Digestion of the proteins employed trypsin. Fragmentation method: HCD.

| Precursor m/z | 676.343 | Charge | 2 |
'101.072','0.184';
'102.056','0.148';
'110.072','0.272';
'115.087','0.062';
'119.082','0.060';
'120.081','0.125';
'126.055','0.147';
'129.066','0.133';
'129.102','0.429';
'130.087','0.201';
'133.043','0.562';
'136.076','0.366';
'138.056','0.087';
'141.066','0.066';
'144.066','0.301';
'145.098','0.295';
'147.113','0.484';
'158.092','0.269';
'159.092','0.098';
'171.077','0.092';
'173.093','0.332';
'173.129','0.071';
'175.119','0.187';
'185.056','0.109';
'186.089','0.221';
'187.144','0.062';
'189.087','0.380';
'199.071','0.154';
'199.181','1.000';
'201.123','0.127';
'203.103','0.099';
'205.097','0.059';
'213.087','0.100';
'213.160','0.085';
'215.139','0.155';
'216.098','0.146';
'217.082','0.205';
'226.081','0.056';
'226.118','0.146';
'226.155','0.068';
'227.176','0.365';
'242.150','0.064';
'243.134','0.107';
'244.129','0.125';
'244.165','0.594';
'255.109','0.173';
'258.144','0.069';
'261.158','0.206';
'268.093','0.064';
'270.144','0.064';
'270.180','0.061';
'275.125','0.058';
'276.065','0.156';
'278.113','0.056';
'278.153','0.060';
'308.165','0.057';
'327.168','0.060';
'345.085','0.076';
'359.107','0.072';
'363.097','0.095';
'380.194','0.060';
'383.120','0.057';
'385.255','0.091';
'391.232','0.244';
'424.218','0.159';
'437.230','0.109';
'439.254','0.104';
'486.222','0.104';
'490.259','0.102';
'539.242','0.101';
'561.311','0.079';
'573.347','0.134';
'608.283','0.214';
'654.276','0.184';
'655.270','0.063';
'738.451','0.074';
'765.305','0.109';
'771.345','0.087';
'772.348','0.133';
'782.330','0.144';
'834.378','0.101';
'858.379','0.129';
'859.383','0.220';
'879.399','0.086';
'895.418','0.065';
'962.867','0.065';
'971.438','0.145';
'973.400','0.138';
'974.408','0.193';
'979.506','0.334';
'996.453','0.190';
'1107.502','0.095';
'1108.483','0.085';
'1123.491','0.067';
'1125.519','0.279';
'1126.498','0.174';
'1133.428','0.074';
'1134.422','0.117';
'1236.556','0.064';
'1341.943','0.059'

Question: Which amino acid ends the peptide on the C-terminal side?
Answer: Lysine (K).

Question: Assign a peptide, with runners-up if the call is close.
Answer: IIETIQDDYNK (99%)

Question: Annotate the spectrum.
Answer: {"imm. Q": 101.07, "imm. E": 102.06, "y1-18": 129.10, "y1-17": 130.09, "imm. Y": 136.08, "y1": 147.11, "a2": 199.18, "b2": 227.18, "y2-17": 244.13, "y2": 261.16, "y3": 424.22, "b4-18": 439.25, "y4": 539.24, "y5": 654.28, "y6-17": 765.31, "y6": 782.33, "y7": 895.42, "y8": 996.45, "y9-18": 1107.50, "y9-17": 1108.48, "y9": 1125.52}